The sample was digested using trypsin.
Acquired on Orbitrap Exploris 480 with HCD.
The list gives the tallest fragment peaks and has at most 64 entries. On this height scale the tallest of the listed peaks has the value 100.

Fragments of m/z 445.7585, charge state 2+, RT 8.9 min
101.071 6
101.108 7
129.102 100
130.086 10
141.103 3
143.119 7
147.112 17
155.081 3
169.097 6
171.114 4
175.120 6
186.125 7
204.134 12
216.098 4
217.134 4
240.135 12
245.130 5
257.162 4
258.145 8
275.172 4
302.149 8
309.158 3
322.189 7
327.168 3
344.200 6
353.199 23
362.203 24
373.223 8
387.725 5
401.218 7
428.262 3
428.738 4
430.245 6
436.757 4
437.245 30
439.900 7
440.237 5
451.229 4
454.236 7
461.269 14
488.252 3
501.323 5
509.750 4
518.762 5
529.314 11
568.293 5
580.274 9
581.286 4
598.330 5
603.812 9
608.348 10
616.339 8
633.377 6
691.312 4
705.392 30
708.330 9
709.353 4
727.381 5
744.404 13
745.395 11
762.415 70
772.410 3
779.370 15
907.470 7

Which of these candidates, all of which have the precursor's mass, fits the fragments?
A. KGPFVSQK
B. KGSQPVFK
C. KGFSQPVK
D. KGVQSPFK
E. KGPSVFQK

A, which is KGPFVSQK.

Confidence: 99%
Identified fragments:
147.11	y1
275.17	y2
362.20	y3
461.27	y4
608.35	y5
705.39	y6
353.20	y6²⁺
762.42	y7
186.13	b2
430.25	b4
529.31	b5
616.34	b6
744.40	b7
129.10	y1-H2O
130.09	y1-NH3
257.16	y2-H2O
258.15	y2-NH3
745.40	y7-NH3
169.10	b2-NH3
598.33	b6-H2O
727.38	b7-NH3
101.11	a1
436.76	precursor-H2O²⁺
437.25	precursor-NH3²⁺
155.08	int. GP
216.10	int. SQ
217.13	int. PF-CO
245.13	int. PF
302.15	int. GPF
401.22	int. GPFV
101.07	immonium Q